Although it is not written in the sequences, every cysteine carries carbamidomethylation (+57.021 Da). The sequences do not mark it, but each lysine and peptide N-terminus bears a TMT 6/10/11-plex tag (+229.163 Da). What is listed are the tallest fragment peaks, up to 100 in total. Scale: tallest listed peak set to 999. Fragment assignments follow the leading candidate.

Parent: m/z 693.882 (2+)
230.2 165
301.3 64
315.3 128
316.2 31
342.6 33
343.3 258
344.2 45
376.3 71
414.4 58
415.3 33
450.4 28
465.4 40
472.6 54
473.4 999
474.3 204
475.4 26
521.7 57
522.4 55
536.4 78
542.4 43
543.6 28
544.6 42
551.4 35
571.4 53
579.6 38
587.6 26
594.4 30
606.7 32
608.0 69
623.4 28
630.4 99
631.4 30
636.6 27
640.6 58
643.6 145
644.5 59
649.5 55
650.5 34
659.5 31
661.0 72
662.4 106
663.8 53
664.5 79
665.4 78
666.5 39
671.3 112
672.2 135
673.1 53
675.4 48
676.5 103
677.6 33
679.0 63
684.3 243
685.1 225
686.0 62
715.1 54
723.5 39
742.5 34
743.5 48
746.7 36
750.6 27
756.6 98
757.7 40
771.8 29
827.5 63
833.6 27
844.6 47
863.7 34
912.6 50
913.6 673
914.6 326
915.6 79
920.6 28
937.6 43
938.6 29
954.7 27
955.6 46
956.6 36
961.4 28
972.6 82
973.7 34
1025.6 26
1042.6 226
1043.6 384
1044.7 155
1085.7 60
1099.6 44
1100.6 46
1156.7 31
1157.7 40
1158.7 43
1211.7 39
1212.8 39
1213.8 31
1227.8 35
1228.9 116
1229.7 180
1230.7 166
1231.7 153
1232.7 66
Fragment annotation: 450.4 b2 | 551.4 b3 | 664.5 b4 | 827.5 b5 | 955.6 b6 | 956.6 b6 isotope | 1042.6 b7 | 1099.6 b8 | 1100.6 y9
Likeliest peptide: GYTLYQSGIR (confidence 0.90)
Chemical formula: C60[13C]4H100N15[15N]O18
Theoretical neutral mass: 1385.7506 Da
Bond coverage: 8 of 9
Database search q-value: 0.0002
Precursor neutral mass: 1385.749 Da
Residues whose order the peaks leave open: I9-R10

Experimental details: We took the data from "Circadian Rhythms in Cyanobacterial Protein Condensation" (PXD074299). The sample was sourced from Synechococcus elongatus PCC 7942 = FACHB-805. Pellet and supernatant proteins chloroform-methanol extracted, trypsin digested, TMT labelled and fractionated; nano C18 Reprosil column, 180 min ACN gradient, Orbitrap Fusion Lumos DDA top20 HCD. Peptides were produced with trypsin as the protease. The peptide ions were fragmented by CID; the mass spectrometer was Orbitrap Fusion Lumos. Expect fragment mass errors of up to 0.5 m/z.